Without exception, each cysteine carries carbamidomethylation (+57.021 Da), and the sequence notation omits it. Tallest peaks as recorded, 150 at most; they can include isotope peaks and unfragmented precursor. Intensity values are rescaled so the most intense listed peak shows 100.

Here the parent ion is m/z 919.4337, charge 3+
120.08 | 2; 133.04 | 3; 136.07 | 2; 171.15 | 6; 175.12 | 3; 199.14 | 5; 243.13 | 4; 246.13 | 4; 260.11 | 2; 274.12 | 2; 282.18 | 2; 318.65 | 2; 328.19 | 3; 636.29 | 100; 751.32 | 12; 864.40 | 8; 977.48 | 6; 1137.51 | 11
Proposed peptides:
- VVESEDYSQQLEIVCLIDPGCFR, good
PTMs: only the fixed ones; Formula: C119H186N30O41S2; Calculated mass: 2755.2833 Da; Mass error: -1.5 ppm; Share of listed intensity explained: 99%; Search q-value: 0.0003; Source protein: Ribosome maturation protein SBDS (Sbds, P70122); Protein positions: 196-218; Species: Mus musculus; Observed mass: 2755.279 Da
Annotated peaks:
ion	m/z
imm. F	120.08
imm. C(cam)	133.04
imm. Y	136.07
a2	171.15
y1	175.12
b2	199.14
int. LE	243.13
int. CL-CO	246.13
int. VC	260.11
int. CL	274.12
y5++	318.65
b3	328.19
y5	636.29
y6	751.32
y7	864.40
y8	977.48
y9	1137.51

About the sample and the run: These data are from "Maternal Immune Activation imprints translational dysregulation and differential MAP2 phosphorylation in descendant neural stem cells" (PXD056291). Taxon: Mus musculus. Sample conditions: material: neural stem cell line from fetal forebrain. Protease used: trypsin. Analysis was carried out on Q Exactive.